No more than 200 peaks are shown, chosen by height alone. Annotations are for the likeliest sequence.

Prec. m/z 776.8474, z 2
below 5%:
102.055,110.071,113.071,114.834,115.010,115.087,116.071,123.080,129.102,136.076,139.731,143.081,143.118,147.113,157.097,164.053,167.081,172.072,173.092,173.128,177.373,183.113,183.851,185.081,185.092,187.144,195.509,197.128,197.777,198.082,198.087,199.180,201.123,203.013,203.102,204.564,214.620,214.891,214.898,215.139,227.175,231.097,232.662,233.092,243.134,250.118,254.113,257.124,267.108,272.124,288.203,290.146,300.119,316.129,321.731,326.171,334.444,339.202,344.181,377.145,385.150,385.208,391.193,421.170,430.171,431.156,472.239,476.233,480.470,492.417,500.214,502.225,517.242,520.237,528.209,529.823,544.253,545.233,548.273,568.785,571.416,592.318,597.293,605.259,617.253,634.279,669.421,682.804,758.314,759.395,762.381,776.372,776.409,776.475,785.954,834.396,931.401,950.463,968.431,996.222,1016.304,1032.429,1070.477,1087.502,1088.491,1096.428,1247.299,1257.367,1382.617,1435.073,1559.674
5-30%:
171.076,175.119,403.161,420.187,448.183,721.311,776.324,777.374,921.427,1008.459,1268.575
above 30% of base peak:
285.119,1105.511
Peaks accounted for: 175.119 y1 +R | 290.146 y2 +D | 391.193 y3 +T | 520.237 y4 +E | 634.279 y5 +N | 721.311 y6 +S | 834.396 y7 +L | 921.427 y8 +S | 1008.459 y9 +S | 1105.511 y10 +P | 1268.575 y11 +Y | 1382.617 y12 +N | 171.076 b2 +[+26.0157]-SG | 285.119 b3 +N | 448.183 b4 +Y | 545.233 b5 +P | 502.225 y4-H2O | 617.253 y5-NH3 | 1087.502 y10-H2O | 1088.491 y10-NH3 | 544.253 y10-H2O^2 | 682.804 y12-H2O^2 | 267.108 b3-H2O | 430.171 b4-H2O | 431.156 b4-NH3 | 528.209 b5-NH3 | 143.081 a2 | 257.124 a3 | 420.187 a4 | 517.242 a5 | 157.097 int. PS-CO | 167.081 int. PS-H2O | 172.072 int. GN | 173.128 int. SL-CO | 183.113 int. SL-H2O | 185.092 int. PS | 201.123 int. SL | 203.102 int. ET-CO | 231.097 int. ET | 254.113 int. PSS-H2O | 272.124 int. PSS | 385.208 int. PSSL | 472.239 int. PSSLS | 102.055 immonium E | 136.076 immonium Y
First choice: [+26.0157]-SGNYPSSLSNETDR [80%]
Observed mass: 1551.680 Da

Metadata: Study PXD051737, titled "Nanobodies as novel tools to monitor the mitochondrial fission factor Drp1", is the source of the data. Sample: Homo sapiens. Recorded for this sample: strain: U2OS; material: cell lysate pull-down (bound fraction); extract: nanotrap immunoprecipitation. The proteins were cleaved with trypsin. The data come from Q Exactive HF. Fragments with a clear isotope pattern were recalculated as singly charged ions.